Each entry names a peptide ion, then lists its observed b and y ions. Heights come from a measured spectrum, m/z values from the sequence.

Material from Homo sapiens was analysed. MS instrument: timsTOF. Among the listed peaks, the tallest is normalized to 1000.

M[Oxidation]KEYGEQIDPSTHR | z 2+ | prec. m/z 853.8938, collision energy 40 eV
413.226 (1000) y3
276.138 (730) b2
712.337 (660) y6
754.308 (510) b6
953.480 (470) y8
1110.477 (470) b9
1139.544 (470) y10
1302.607 (440) y11
1395.610 (400) b12
597.310 (340) y5
1431.650 (210) y12
405.180 (130) b3

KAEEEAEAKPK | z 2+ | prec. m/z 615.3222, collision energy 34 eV
1101.542 (1000) y10
772.420 (972) y7
458.225 (907) b4
244.166 (704) y2
658.304 (565) b6
443.298 (546) y4
901.463 (509) y8
643.377 (454) y6
858.384 (444) b8
1030.505 (398) y9
787.347 (361) b7
986.479 (333) b9
572.340 (231) y5
587.267 (222) b5

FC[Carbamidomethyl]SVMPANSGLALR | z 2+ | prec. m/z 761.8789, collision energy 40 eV
625.247 (1000) b5
308.106 (864) b2
1215.651 (704) y12
730.421 (667) y7
616.378 (642) y6
494.207 (629) b4
1128.619 (629) y11
898.510 (605) y9
1029.551 (556) y10
395.138 (494) b3
722.300 (481) b6
801.458 (457) y8

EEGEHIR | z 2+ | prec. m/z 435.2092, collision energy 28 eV
611.326 (1000) y5
425.262 (597) y3
554.305 (529) y4
582.215 (317) b5
288.203 (253) y2
695.299 (190) b6
740.369 (41) y6

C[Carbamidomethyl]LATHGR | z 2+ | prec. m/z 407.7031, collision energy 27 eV
541.284 (1000) y5
470.247 (897) y4
654.368 (466) y6
274.122 (448) b2
232.140 (399) y2
369.199 (251) y3
345.159 (233) b3

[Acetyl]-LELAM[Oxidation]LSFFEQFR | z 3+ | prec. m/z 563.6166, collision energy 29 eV
726.357 (1000) y5
450.246 (967) y3
579.289 (739) y4
1073.542 (685) y8
960.457 (522) y7
873.425 (380) y6

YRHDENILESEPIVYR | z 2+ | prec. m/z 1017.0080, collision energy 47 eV
572.258 (1000) b4
647.388 (1000) y5
320.172 (747) b2
338.182 (533) y2
1170.554 (427) b9
863.462 (280) y7

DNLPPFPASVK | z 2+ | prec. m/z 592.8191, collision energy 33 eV
501.303 (1000) y5
842.477 (525) y8
230.077 (425) b2
648.372 (410) y6
745.424 (388) y7
955.561 (288) y9

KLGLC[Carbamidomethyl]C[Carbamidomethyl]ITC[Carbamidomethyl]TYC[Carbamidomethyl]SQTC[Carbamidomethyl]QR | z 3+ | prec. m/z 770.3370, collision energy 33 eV
473.746 (1000) b8^2
602.248 (790) y9^2
564.256 (674) y4
685.817 (635) b11^2
470.192 (580) y7^2
692.314 (475) y5
1106.516 (464) b9
463.208 (431) y3
732.787 (392) y11^2
779.346 (387) y6
845.437 (381) b7
1370.627 (370) b11
1102.440 (365) y8
939.377 (348) y7
1207.563 (210) b10
303.178 (177) y2
1203.488 (166) y9
572.323 (127) b5